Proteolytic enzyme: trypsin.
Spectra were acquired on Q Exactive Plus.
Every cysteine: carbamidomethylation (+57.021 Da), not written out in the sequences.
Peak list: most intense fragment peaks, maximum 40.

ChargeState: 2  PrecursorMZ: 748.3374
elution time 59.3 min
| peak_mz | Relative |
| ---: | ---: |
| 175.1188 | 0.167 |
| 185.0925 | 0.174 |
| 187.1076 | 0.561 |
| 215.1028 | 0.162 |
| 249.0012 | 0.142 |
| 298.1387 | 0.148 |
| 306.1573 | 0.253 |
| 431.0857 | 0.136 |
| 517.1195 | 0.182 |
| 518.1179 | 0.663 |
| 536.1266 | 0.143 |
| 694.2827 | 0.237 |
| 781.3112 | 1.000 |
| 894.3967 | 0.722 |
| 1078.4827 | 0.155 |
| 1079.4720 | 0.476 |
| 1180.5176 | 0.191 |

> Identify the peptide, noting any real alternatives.
DVTTGQLSGESN(+0.98)MR (very strong)

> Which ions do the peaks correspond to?
175.1188 y1+, 306.1573 y2+, 694.2827 y6+, 781.3112 y7+, 894.3967 y8+, 1079.4720 y10+, 1180.5176 y11+, 215.1028 b2+, 298.1387 b3-H2O+, 187.1076 a2+

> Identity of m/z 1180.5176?
mz=1180.5176; ion=y11+; description=the last 11 residues (TGQLSGESNMR), charge 1+

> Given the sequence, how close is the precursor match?
Error -1.2 ppm vs. calculated m/z 748.3383.